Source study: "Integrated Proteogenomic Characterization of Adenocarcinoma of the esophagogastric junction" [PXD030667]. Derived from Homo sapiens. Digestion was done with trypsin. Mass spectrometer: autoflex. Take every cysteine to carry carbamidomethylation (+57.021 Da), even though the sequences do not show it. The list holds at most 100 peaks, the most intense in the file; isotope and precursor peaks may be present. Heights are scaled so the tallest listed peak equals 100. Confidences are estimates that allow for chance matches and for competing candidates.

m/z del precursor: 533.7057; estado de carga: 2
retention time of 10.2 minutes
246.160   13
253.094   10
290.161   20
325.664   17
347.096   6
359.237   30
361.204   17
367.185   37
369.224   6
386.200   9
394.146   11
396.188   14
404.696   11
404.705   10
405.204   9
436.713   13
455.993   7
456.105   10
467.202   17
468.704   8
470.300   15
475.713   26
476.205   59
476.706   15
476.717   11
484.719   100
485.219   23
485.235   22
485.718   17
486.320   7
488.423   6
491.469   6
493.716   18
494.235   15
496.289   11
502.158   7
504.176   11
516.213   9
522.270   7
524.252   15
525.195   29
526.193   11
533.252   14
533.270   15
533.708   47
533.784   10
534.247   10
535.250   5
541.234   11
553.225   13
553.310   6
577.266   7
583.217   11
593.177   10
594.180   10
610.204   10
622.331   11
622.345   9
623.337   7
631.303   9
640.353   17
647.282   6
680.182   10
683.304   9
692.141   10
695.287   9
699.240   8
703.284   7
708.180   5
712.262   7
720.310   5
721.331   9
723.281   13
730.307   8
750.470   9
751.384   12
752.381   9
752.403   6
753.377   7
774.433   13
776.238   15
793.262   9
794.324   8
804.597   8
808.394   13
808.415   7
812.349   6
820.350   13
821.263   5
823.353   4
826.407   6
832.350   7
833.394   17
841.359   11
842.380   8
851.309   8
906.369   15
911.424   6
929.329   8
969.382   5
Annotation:
246.16  y2
359.24  y3
496.29  y4
553.31  y5
720.31  y6
906.37  y8
347.10  b3
708.18  b6
821.26  b7
622.35  y6-H3PO4
703.28  y6-NH3
751.38  y7-H3PO4
832.35  y7-NH3
808.42  y8-H3PO4
404.71  y8-H3PO4(2+)
610.20  b6-H3PO4
723.28  b7-H3PO4
794.32  b8-H3PO4
680.18  a6
793.26  a7
484.72  prec-H3PO4(2+)
525.20  prec-NH3(2+)
405.20  y8-H3PO4(2+) isotope
485.22  prec-H3PO4(2+) isotope
485.72  prec-H3PO4(2+) 2nd isotope
752.38  y7-H3PO4 isotope
Best hit: CGES[Phospho]GHLAR
Certainty: 99%
Calculated monoisotopic mass: 1065.4063 Da
Mass error: -8.9 ppm
Share of listed intensity explained: 30%
Precursor neutral mass: 1065.397 Da